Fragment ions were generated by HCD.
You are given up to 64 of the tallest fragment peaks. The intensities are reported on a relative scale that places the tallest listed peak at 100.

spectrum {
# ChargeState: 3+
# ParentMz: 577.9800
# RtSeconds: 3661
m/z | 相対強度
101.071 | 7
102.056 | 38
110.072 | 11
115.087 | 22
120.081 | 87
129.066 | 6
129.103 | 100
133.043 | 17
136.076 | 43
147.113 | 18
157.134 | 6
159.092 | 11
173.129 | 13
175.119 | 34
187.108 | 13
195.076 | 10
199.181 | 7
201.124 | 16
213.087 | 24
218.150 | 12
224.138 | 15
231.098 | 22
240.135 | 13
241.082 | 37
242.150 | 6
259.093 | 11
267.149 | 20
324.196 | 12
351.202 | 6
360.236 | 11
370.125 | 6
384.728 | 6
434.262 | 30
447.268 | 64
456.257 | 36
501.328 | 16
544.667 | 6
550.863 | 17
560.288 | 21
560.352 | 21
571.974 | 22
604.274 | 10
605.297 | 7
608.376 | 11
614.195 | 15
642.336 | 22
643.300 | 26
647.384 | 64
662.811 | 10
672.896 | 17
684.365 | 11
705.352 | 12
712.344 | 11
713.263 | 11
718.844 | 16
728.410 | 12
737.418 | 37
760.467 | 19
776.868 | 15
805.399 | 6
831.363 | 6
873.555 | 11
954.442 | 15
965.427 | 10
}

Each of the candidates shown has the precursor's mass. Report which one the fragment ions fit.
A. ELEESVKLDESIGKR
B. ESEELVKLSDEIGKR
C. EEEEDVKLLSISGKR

C (EEEEDVKLLSISGKR).

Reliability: 90%
Fragment matches: y1 175.119 | y3 360.236 | y4 447.268 | y4^2+ 224.138 | y5 560.352 | y6 647.384 | y6^2+ 324.196 | y7 760.467 | y8 873.555 | y9^2+ 501.328 | y10^2+ 550.863 | y11^2+ 608.376 | y12^2+ 672.896 | y13^2+ 737.418 | b2 259.093 | y13-H2O^2+ 728.410 | b2-H2O 241.082 | b3-H2O 370.125 | b5-H2O 614.195 | b6-H2O 713.263 | b8-H2O 954.442 | a1 102.056 | a2 231.098 | prec-H2O^3+ 571.974 | int LS-CO 173.129 | int LS 201.124